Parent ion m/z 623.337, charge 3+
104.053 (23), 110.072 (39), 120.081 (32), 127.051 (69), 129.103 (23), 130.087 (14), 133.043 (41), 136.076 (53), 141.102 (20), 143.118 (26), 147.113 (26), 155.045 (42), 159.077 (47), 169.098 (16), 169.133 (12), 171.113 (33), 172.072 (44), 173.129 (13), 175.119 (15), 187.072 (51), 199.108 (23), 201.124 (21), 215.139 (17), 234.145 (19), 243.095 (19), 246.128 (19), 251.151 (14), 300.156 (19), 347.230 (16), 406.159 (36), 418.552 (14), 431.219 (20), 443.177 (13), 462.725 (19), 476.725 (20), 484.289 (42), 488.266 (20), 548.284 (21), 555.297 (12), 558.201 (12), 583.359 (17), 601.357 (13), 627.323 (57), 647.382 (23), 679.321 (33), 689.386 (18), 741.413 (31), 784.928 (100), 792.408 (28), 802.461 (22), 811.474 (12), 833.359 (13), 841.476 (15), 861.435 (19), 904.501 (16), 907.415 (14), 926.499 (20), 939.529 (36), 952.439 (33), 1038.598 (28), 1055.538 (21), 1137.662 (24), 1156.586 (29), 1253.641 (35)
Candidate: DAISGMGVVVHIIEK[+57.0215]DK
ID confidence: 0.65
Runners-up: DAISGMGVVVHIIE[+57.0215]KDK (confidence 0.05)
The peaks do not settle the modification site.
Measured neutral mass: 1866.989 Da
Matched peaks (first sequence): y14^2 at 784.93 | b2 at 187.07 | a2 at 159.08 | imm H at 110.07 | y7 at 939.53 | y13^2 at 741.41 | y8 at 1038.60 | y1 at 147.11 | y9 at 1137.66 | y1-18 at 129.10 | y11^2 at 647.38 | imm M at 104.05 | y6 at 802.46 | b3 at 300.16 | y5 at 689.39 | y15^2 at 841.48 | y1-17 at 130.09

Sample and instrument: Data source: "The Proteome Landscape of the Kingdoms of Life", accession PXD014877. Recorded for this sample: organism: Gallus gallus; fraction: high-pH fraction 7. The proteins had been digested by trypsin. MS2 spectra: HCD, acquired on Q Exactive.